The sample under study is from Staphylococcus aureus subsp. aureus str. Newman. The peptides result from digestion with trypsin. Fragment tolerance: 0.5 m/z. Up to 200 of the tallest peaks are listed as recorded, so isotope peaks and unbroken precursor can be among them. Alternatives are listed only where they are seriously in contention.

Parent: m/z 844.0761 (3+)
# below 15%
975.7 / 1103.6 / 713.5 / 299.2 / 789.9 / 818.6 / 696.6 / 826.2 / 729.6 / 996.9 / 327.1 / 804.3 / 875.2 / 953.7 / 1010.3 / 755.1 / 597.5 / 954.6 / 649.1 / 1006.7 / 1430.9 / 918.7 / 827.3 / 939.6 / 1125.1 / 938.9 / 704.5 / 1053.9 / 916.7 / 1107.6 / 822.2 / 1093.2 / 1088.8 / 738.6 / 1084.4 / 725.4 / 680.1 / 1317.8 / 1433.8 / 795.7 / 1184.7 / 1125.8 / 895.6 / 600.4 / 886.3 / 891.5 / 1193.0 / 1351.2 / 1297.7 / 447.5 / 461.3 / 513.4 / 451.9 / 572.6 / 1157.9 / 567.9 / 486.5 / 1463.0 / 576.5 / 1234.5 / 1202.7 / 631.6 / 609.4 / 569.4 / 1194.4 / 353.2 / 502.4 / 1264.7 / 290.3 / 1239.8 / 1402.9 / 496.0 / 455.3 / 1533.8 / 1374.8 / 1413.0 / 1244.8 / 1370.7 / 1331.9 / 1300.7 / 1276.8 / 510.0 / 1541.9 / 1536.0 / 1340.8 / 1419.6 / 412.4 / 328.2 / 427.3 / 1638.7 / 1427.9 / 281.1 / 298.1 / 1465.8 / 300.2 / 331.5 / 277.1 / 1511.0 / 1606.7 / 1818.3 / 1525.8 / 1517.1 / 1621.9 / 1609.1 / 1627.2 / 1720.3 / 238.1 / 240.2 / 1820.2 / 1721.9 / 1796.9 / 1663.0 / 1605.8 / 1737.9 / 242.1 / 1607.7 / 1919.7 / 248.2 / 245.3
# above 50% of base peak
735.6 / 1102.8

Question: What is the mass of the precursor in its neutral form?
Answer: Multiplying (m/z − 1.00728) by 3 gives a neutral mass of 2529.206 Da.

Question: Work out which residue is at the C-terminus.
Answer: Residue: arginine (R).

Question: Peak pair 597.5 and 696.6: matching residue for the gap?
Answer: That is a gap of 99.1, so it matches valine (V) (residue mass 99.1).

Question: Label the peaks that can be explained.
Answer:
m/z 597.5: y5+
m/z 696.6: y6+ +V
m/z 649.1: y11++
m/z 818.6: y14++ +SDH
m/z 875.2: y15++ +I
m/z 996.9: y17++ +DQ
m/z 1102.8: y19++ +PD
m/z 735.6: y19+++
m/z 789.9: y20+++ +Y
m/z 327.1: b2+ +YY

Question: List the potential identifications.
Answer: YYPDDQISDHPEQFVVGEIIR(+10)
ID confidence: 99%
Not ruled out: -

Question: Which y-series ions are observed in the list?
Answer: y5, y6, y11, y14, y15, y17, y19 and y20.

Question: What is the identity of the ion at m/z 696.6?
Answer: m/z 696.6 = y6+; the last 6 residues (VGEIIR), charge 1+.